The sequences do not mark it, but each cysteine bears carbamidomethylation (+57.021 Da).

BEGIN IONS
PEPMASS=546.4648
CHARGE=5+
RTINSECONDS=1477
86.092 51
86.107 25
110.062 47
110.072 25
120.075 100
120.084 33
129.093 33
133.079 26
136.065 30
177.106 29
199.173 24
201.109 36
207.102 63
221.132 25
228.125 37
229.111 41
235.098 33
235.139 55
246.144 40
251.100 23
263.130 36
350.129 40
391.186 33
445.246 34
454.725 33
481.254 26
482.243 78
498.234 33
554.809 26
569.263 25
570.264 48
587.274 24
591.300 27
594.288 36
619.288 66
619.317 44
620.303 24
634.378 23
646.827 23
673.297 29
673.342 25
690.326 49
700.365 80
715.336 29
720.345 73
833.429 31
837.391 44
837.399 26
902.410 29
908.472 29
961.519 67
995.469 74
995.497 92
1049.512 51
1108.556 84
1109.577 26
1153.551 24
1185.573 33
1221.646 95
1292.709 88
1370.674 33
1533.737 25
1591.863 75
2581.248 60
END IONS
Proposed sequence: FSDIKGTWNHIAYSFGALTHGMFK - confident, 99%
Precursor error: -14.3 ppm; Share of listed intensity explained: 26%; Bond coverage: 13 of 23; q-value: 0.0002
Explained peaks: y4 = 482.243, y5 = 619.288, y5(3+) = 207.102, y6 = 720.345, y7 = 833.429, y9(2+) = 481.254, y10 = 1108.556, y13(2+) = 715.336, y23 = 2581.248, b3 = 350.129, b5 = 591.300, b9 = 1049.512, b12 = 1370.674, b13 = 1533.737, Imm-H = 110.072

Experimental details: Experimental condition: organism: Helicobacter pylori. The digesting enzyme was trypsin.